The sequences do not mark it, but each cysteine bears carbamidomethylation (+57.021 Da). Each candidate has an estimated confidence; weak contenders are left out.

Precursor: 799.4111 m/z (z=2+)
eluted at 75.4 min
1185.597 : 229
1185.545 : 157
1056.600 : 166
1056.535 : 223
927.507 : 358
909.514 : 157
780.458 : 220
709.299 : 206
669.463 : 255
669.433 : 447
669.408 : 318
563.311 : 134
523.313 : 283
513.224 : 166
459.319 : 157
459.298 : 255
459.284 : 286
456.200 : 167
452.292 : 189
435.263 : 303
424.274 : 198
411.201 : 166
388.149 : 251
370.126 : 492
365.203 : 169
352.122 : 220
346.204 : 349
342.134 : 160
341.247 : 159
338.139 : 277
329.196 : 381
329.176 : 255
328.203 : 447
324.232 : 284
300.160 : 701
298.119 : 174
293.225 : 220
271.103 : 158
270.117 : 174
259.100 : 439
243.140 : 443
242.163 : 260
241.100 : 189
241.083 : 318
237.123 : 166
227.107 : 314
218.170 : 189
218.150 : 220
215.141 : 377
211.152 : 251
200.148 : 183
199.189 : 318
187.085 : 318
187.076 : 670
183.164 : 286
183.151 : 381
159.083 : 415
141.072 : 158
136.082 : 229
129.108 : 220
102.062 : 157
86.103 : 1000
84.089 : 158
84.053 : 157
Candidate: GELLEEEEPILQAK - 0.99
Elemental formula: C70H116N16O26 | Calculated mass: 1596.8247 Da | Error: -10.6 ppm | Intensity explained: 28% | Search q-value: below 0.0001 | Protein match: Exonuclease (HK440_02670, A0AAE7DUV7) | Measured neutral mass: 1596.808 Da | Residues whose order the peaks leave open: G1-E2, P9-I10, A13-K14
Identified fragments: b(2) (187.08); y(2) (218.15); b(3) (300.16); PIL internal (324.23); y(3)-H2O (328.20); y(3)-NH3 (329.18); y(3) (346.20); PILQ internal (452.29); y(4) (459.30); y(6) (669.43); y(7)-H2O (780.46); y(8)-H2O (909.51); y(8) (927.51); y(9) (1056.54); y(10) (1185.60)

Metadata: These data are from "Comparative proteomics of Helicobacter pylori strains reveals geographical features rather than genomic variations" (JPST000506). Experimental condition: organism: Helicobacter pylori. The digest was prepared with trypsin.